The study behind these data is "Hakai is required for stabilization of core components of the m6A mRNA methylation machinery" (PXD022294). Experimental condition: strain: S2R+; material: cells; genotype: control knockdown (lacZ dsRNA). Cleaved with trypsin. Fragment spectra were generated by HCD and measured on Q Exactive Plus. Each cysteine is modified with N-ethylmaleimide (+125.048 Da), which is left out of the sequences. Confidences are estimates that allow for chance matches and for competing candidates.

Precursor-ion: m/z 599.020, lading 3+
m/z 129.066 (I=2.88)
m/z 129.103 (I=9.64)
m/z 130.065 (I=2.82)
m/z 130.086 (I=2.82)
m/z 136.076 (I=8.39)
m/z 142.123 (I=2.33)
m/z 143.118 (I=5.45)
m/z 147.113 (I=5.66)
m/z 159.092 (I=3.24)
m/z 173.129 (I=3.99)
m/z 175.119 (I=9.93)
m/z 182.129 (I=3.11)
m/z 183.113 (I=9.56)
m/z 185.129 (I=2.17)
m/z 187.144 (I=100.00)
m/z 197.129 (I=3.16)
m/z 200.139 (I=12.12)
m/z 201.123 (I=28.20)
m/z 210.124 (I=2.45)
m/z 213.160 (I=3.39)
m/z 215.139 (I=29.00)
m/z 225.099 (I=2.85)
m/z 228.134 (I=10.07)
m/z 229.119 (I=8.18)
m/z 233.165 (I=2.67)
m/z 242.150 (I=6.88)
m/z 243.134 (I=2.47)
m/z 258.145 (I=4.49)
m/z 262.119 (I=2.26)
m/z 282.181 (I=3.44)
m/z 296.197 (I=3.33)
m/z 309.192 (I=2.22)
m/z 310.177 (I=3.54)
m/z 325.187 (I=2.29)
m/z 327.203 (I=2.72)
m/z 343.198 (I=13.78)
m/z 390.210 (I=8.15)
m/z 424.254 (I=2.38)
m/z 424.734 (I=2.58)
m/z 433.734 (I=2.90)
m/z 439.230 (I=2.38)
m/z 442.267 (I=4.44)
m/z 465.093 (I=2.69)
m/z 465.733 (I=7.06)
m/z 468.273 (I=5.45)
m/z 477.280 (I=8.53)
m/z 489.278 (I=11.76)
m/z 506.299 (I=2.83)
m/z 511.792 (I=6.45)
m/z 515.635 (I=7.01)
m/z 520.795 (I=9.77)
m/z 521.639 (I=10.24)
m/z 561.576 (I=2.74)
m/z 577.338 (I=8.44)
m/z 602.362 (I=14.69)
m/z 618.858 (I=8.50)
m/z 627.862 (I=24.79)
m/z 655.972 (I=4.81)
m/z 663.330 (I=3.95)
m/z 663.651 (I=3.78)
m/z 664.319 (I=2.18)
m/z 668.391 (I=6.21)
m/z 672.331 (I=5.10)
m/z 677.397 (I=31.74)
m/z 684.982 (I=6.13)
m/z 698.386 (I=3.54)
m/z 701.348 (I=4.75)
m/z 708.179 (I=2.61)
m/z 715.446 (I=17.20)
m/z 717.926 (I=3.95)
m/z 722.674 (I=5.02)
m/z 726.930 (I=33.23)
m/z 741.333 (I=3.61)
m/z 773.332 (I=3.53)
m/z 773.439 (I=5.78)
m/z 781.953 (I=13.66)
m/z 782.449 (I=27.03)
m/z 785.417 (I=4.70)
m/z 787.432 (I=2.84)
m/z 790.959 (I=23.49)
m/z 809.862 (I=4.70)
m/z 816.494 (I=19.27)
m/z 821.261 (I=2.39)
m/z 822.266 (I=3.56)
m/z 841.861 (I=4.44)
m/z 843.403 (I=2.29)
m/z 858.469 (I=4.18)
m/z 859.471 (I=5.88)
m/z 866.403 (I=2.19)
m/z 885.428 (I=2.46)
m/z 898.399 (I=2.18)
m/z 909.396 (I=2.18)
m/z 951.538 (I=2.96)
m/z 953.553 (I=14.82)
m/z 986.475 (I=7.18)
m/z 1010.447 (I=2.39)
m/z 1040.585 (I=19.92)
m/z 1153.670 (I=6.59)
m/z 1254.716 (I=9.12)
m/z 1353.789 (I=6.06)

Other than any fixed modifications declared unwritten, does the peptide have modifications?
No, there is none to report.

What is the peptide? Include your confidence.
TLQVVTLSHTLLVNTR (very high, 99%)

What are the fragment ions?
175.119 y1 | 390.210 y3 | 489.278 y4 | 602.362 y5 | 715.446 y6 | 816.494 y7 | 953.553 y8 | 477.280 y8++ | 1040.585 y9 | 520.795 y9++ | 1153.670 y10 | 577.338 y10++ | 1254.716 y11 | 627.862 y11++ | 1353.789 y12 | 677.397 y12++ | 726.930 y13++ | 790.959 y14++ | 215.139 b2 | 343.198 b3 | 442.267 b4 | 468.273 y8-H2O++ | 511.792 y9-H2O++ | 618.858 y11-H2O++ | 668.391 y12-H2O++ | 717.926 y13-H2O++ | 781.953 y14-H2O++ | 782.449 y14-NH3++ | 197.129 b2-H2O | 325.187 b3-H2O | 424.254 b4-H2O | 187.144 a2 | 173.129 internal VT-CO | 183.113 internal VT-H2O | 200.139 internal QV-CO | 201.123 internal VT | 213.160 internal LV | 225.099 internal SH | 228.134 internal QV | 242.150 internal LQ | 327.203 internal QVV | 439.230 internal TLSH

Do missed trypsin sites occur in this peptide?
No missed sites.